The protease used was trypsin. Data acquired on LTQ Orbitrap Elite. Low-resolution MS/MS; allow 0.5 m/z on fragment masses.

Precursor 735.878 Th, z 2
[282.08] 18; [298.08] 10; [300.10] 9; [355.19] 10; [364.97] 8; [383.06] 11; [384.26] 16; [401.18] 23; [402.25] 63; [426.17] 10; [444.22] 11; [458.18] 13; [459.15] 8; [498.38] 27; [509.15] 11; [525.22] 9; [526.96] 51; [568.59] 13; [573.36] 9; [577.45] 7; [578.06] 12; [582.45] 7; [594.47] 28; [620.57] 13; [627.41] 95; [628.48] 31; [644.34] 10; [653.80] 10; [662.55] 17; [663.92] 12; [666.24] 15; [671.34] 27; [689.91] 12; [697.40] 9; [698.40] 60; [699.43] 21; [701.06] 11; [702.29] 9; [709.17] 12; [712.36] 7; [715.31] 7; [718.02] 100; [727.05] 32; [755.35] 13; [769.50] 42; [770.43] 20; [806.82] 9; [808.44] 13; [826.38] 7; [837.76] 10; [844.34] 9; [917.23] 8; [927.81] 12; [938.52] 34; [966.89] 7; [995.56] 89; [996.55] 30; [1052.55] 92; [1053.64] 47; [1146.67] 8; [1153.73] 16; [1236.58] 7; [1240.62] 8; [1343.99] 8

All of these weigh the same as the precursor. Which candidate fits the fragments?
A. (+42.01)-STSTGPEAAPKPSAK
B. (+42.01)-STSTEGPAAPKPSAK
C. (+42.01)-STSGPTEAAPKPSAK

The answer is A. The number of matched b and y ions is 17 for A, 14 for B and 13 for C.

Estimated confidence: 99%
Ion assignments: 300.10 b3-18 | 384.26 y4-18 | 401.18 b4-18 | 402.25 y4 | 458.18 b5-18 | 498.38 y10^2+ | 526.96 y11^2+ | 573.36 b6 | 577.45 y12^2+ | 627.41 y6 | 628.48 y6 M+1 | 671.34 y14^2+ | 698.40 y7 | 699.43 y7 M+1 | 727.05 precursor-18^2+ | 755.35 b8-18 | 769.50 y8 | 770.43 y8 M+1 | 826.38 b9-18 | 844.34 b9 | 995.56 y10 | 996.55 y10 M+1 | 1052.55 y11 | 1053.64 y11 M+1 | 1153.73 y12 | 1236.58 b13-17 | 1240.62 y13